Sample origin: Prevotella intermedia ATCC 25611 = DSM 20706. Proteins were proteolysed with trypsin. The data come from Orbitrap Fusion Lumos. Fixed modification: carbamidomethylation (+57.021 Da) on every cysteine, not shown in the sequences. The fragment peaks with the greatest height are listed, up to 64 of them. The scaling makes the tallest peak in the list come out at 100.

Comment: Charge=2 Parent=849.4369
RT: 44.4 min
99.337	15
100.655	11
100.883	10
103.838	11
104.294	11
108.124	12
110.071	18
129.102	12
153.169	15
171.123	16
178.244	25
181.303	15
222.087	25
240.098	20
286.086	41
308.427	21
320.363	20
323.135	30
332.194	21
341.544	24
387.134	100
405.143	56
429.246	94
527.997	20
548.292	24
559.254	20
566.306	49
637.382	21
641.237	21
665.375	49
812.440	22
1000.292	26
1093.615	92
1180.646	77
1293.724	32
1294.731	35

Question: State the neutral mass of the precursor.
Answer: 1696.859 Da = 2 × (m/z − 1.00728).

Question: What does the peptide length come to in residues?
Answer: Length: 15 residues.

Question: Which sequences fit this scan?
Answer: (ac)-M(ox)NTISPLAFVHPNAK [99%]

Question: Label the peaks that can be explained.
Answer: 387.134 [b3-H2O]; 429.246 [y4]; 1093.615 [y10]; 1180.646 [y11]; 405.143 [b3]; 566.306 [y5]; 665.375 [y6]; 286.086 [b2-H2O]; 1294.731 [y12 13C]; 1293.724 [y12]; 812.440 [y7]; 332.194 [y3]; 240.098 [b2-CH4SO]; 110.071 [immonium H]; 129.102 [y1-H2O]